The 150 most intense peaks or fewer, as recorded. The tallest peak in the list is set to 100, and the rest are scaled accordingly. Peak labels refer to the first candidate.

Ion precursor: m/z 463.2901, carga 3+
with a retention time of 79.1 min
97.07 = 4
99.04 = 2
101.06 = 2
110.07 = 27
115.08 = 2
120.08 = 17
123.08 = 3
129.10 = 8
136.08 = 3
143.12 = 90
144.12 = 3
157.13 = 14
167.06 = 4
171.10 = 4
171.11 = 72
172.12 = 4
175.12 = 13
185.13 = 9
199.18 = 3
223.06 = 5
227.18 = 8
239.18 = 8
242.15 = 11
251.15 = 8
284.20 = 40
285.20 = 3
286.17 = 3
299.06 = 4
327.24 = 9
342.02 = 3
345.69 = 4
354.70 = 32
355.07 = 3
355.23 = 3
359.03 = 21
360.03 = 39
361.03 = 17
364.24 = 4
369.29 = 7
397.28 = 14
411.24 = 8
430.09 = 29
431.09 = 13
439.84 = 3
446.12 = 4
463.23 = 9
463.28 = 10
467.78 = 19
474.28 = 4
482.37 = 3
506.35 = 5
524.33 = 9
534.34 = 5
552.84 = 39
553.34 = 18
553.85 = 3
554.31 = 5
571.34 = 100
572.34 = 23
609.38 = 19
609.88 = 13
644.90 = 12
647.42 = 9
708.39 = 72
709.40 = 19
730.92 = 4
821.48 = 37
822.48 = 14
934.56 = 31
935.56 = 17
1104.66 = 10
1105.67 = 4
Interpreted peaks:
y1 175.12
y3 474.28
y4 571.34
y4 2+ 286.17
y5 708.39
y5 2+ 354.70
y6 821.48
y6 2+ 411.24
y7 934.56
y7 2+ 467.78
y8 2+ 524.33
y9 1104.66
y9 2+ 552.84
y10 2+ 609.38
y11 2+ 644.90
b2 171.11
b3 284.20
y4-NH3 554.31
a2 143.12
internal-AL-CO 157.13
internal-AL 185.13
internal-IL-CO 199.18
internal-IL 227.18
internal-ALG 242.15
internal-LH 251.15
internal-ALGI 355.23
internal-LLH 364.24
internal-LGIL 397.28
Imm-H 110.07
a2 isotope 144.12
b2 isotope 172.12
b3 isotope 285.20
y9 2+ isotope 553.34
y9 2+ 2nd isotope 553.85
y4 isotope 572.34
y10 2+ isotope 609.88
y5 isotope 709.40
y6 isotope 822.48
y7 isotope 935.56
Possible identities:
1. VALGILLHPWLR - 0.99
Mass error: -1.1 ppm | Bond coverage: 10 of 11 | Protein: Tribbles homolog 3 (Trib3, Q8K4K2) | Precursor neutral mass: 1386.848 Da | Cleavage: one end was not made by the enzyme

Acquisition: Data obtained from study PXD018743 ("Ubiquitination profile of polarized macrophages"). Sample from Mus musculus. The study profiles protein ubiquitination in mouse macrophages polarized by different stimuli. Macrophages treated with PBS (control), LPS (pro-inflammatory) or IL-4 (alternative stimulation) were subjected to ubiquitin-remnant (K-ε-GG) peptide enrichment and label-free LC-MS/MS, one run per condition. Experimental condition: material: macrophages; treatment: lipopolysaccharide; extract: K-ε-GG ubiquitin remnant peptide enrichment. Peptides were generated by digestion with trypsin. Run on Q Exactive, fragmented with HCD.